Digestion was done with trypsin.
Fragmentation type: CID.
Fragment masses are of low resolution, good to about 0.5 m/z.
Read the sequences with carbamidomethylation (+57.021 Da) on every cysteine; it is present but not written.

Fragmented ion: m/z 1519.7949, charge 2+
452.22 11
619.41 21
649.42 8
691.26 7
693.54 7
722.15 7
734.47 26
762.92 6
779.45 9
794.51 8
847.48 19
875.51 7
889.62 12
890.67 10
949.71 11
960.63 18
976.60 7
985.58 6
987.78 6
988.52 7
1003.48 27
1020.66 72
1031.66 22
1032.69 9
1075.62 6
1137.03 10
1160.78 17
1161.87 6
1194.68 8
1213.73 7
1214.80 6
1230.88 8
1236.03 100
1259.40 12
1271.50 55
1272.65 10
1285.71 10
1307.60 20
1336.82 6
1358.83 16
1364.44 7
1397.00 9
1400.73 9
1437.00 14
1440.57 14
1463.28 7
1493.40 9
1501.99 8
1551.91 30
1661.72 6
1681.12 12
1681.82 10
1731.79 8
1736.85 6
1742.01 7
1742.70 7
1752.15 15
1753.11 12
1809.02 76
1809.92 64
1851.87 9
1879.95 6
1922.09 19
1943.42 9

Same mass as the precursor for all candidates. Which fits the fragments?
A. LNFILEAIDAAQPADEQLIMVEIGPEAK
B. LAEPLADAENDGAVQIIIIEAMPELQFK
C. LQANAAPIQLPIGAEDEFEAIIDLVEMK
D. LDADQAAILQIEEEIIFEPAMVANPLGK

LQANAAPIQLPIGAEDEFEAIIDLVEMK, listed as C. Compare the matched b and y ions: 2 for A, 1 for B, 21 for C and 1 for D.

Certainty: firm
Marked peaks:
mz,ion
619.41,y5
649.42,b7-NH3
734.47,y6
779.45,b8
847.48,y7
889.62,b9-H2O
960.63,y8
1003.48,b10-NH3
1020.66,b10
1031.66,y9
1032.69,y9 iso1
1160.78,y10
1161.87,y10 iso1
1213.73,b12-NH3
1214.80,b12-NH3 iso1
1230.88,b12
1236.03,y22(2+)
1271.50,y23(2+)
1307.60,y11
1358.83,b14
1437.00,y12
1463.28,y27(2+)
1551.91,y13
1681.12,y14
1731.79,b17
1752.15,y15
1753.11,y15 iso1
1809.02,y16
1809.92,y16 iso1
1922.09,y17